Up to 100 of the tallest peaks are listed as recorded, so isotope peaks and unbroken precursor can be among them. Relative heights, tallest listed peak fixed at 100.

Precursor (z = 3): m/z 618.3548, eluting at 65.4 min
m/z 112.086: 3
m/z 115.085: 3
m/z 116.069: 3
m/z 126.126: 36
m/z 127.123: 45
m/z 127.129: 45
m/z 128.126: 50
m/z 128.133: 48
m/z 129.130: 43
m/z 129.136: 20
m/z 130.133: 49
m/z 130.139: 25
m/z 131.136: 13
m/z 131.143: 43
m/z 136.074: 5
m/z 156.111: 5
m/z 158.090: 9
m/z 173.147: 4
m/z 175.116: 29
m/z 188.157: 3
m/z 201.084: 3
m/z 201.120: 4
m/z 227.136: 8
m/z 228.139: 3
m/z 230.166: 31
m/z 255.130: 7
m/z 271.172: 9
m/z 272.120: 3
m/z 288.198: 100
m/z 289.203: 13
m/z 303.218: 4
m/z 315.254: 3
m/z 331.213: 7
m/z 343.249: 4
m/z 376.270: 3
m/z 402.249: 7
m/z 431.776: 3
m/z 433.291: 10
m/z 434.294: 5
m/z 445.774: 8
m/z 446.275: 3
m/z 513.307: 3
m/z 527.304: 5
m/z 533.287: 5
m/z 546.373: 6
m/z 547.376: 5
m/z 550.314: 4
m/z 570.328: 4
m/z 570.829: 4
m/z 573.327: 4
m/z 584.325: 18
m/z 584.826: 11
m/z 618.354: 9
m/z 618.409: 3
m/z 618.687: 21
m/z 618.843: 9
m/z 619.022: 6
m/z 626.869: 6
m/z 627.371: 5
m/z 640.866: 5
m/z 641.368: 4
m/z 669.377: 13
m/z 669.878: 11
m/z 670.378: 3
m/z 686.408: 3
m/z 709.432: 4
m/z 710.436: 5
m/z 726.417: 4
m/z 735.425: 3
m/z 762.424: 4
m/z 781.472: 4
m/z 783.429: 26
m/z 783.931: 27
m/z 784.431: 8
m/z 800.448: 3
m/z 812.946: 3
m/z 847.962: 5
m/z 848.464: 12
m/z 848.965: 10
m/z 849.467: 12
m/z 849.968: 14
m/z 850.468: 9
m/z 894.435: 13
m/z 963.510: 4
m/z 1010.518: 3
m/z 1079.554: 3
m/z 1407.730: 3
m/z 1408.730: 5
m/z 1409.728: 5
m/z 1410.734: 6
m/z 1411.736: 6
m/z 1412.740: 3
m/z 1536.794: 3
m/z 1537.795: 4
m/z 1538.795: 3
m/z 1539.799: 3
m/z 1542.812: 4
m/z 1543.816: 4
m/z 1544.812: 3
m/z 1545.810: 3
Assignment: (tmt)-TAMK(tmt)YNLGLDLR
Certainty: 0.99
Modifications: a TMT 6/10/11-plex tag on the N-terminus and a TMT 6/10/11-plex tag on K4
Calculated monoisotopic mass: 1852.0646 Da
Bonds covered: 10 of 11
Protein match: Glutamate dehydrogenase 1, mitochondrial (Glud1, P26443)
Precursor neutral mass: 1852.043 Da
Order not shown by the fragments: L9-D10
Assignments: 175.12 is y1+ +R, 288.20 is y2+ +L, 573.33 is y5+ +GLD, 686.41 is y6+ +L, 800.45 is y7+ +N, 963.51 is y8+ +Y, 331.21 is b1+ +(tmt)-T, 402.25 is b2+ +A, 533.29 is b3+ +M, 445.77 is b4++ +K(tmt), 527.30 is b5++ +Y, 584.33 is b6++ +N, 640.87 is b7++ +L, 669.38 is b8++ +G, 783.43 is b10++ +LD, 158.09 is y1-NH3+, 271.17 is y2-NH3+, 303.22 is a1+, 618.35 is parent+++, 112.09 is imm. R-NH3, 136.07 is imm. Y, 230.17 is cleaved tag, 126.13 is tag reporter, 127.12 is tag reporter, 127.13 is tag reporter, 128.13 is tag reporter, 128.13 is tag reporter, 129.13 is tag reporter, 129.14 is tag reporter, 130.13 is tag reporter, 130.14 is tag reporter, 131.14 is tag reporter, 131.14 is tag reporter, 289.20 is y2+ isotope, 446.28 is b4++ isotope, 584.83 is b6++ isotope, 641.37 is b7++ isotope, 669.88 is b8++ isotope, 670.38 is b8++ 2nd isotope, 783.93 is b10++ isotope, 784.43 is b10++ 2nd isotope

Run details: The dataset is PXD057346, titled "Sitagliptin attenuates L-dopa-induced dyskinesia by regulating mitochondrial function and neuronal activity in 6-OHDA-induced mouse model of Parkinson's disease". Sample source (organism): Mus musculus. Sample details: run type: fraction series; material: striatum; mixed conditions: vehicle + L-dopa and sitagliptin + L-dopa; fraction: fraction 01. The peptides result from digestion with trypsin. How were the spectra acquired? On Orbitrap Exploris 240, using HCD.